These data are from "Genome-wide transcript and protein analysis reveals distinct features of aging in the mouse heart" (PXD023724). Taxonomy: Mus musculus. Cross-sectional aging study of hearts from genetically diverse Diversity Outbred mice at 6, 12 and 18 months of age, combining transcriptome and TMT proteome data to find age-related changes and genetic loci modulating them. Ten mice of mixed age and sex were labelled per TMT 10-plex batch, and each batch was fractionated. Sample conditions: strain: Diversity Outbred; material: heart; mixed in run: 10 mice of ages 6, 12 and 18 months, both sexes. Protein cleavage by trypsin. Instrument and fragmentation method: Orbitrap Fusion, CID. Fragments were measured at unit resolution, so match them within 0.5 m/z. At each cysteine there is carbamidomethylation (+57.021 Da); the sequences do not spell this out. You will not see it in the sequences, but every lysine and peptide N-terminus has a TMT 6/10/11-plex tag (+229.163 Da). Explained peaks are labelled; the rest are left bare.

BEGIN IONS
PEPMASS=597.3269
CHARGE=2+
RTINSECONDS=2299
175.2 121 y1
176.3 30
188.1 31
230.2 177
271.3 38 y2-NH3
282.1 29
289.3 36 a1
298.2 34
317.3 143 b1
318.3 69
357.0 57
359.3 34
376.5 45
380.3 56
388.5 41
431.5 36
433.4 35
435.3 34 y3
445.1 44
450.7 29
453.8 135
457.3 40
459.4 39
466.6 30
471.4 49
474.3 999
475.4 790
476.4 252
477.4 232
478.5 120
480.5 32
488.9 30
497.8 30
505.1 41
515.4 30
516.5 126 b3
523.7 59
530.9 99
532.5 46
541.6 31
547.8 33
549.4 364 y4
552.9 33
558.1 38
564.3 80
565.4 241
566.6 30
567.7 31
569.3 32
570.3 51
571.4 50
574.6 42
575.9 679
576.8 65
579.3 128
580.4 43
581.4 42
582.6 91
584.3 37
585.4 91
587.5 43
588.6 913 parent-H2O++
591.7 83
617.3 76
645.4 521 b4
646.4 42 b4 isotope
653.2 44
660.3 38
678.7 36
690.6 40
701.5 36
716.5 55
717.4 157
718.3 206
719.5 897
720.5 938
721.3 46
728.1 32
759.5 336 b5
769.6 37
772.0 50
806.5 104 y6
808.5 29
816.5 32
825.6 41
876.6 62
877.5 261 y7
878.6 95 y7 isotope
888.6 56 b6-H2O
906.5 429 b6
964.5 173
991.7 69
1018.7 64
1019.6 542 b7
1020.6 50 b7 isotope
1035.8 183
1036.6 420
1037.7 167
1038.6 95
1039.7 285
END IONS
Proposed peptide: SAQENFLR
Estimated confidence: very high
PTMs: only the fixed ones | Calculated mass: 1192.6403 Da | Share of listed intensity explained: 29% | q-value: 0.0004 | Taxon: Mus musculus | Precursor neutral mass: 1192.639 Da | Stretches of unproven order: none